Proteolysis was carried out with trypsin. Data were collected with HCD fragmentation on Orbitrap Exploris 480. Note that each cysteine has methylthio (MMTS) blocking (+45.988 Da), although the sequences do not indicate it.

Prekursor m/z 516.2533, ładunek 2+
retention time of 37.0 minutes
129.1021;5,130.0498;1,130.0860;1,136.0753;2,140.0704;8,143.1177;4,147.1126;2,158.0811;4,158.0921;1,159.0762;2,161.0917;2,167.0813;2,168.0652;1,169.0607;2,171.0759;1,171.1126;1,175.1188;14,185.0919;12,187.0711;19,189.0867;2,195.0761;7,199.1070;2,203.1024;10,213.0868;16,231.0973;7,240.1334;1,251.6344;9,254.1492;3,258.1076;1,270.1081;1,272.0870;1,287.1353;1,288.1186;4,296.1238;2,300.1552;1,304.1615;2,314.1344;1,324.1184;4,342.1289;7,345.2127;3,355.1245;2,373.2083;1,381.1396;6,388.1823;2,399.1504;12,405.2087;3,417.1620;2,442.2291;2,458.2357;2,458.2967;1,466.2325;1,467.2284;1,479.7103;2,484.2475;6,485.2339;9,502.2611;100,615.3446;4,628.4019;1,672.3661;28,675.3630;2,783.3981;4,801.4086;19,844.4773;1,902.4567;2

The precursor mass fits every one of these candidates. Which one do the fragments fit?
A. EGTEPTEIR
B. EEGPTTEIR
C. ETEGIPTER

The answer is C, ETEGIPTER.

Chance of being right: 99%
Marked peaks: 175.1188 is y(1) | 304.1615 is y(2) | 405.2087 is y(3) | 502.2611 is y(4) | 251.6344 is y(4) 2+ | 615.3446 is y(5) | 672.3661 is y(6) | 801.4086 is y(7) | 902.4567 is y(8) | 231.0973 is b(2) | 417.1620 is b(4) | 158.0921 is y(1)-NH3 | 287.1353 is y(2)-NH3 | 388.1823 is y(3)-NH3 | 484.2475 is y(4)-H2O | 485.2339 is y(4)-NH3 | 783.3981 is y(7)-H2O | 213.0868 is b(2)-H2O | 342.1289 is b(3)-H2O | 399.1504 is b(4)-H2O | 203.1024 is a(2) | 143.1177 is int. GI-CO | 159.0762 is int. EG-CO | 169.0607 is int. EG-H2O | 171.1126 is int. GI | 187.0711 is int. EG | 199.1070 is int. PT | 270.1081 is int. TEG-H2O | 288.1186 is int. TEG | 300.1552 is int. EGI